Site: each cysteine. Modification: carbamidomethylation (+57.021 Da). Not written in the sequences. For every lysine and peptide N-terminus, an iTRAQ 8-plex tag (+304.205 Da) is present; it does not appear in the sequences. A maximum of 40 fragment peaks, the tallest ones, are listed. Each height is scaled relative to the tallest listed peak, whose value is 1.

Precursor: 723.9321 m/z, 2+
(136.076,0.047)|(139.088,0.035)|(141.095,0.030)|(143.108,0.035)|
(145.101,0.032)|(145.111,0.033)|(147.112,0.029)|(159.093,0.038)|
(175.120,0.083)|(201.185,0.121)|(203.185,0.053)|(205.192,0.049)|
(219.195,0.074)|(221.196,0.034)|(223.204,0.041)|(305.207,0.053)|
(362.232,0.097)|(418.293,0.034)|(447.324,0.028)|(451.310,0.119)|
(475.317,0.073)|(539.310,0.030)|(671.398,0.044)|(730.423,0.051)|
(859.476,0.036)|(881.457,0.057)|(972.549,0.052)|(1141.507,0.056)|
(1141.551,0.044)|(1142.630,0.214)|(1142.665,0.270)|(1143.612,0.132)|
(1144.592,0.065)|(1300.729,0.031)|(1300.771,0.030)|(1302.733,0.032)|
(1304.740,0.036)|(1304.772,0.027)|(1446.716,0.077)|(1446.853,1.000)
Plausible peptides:
- GLIESALNLGR: very likely
Mods: only the fixed ones | Molecular formula: C56[13C]7H111N18[15N]O19 | Precursor error: -0.9 ppm | Share of listed intensity explained: 42% | Backbone bonds with an ion: 5 of 10 | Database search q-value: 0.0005 | Protein: RUN domain-containing protein (RUFY3, A0ABI7X7X1) | Protein positions: 159-169 | Taxon: Felis catus
Fragment annotation: 175.12: y1, 362.23: b1, 447.32: a2, 475.32: b2, 730.42: y7, 859.48: y8, 972.55: y9, 1446.85: precursor

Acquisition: The sample material stems from Felis catus. The protease used was trypsin. Note that the instrument was TripleTOF 5600.